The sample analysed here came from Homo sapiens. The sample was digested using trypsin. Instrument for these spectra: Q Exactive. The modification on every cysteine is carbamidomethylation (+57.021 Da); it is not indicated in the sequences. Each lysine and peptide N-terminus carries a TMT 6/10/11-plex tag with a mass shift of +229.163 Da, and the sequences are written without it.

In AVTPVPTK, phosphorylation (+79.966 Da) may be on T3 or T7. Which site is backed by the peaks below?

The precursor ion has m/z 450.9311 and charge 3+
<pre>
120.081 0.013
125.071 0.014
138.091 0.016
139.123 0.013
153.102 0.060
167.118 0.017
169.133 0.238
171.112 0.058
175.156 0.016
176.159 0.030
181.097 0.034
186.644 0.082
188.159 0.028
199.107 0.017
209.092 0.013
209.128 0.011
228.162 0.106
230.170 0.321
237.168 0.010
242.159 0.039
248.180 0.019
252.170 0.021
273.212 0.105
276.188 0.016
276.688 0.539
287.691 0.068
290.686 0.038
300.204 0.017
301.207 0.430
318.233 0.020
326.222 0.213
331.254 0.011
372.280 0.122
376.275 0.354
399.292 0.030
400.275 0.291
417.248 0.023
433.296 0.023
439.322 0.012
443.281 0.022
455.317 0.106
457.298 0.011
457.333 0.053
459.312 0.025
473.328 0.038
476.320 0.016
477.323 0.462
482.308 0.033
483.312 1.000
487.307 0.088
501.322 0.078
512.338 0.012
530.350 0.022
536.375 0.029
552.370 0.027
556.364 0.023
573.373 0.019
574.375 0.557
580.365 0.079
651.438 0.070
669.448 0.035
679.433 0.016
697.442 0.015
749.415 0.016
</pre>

A modification at T3 accounts for y3++ at 287.691, y2 at 477.323 and y3 at 574.375, whereas one at T7 does not. Answer: T3 (AVT(ph)PVPTK).

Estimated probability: 0.99
Fragment ions: [(171.112, "PT-CO internal"), (181.097, "PT-H2O internal"), (199.107, "PT internal"), (230.170, "tag ion"), (273.212, "a1"), (287.691, "y3++"), (301.207, "b1"), (372.280, "a2"), (376.275, "y1"), (400.275, "b2"), (459.312, "y2-H2O"), (477.323, "y2"), (483.312, "b3-H3PO4"), (556.364, "y3-H2O"), (574.375, "y3"), (580.365, "b4-H3PO4"), (679.433, "b5-H3PO4")]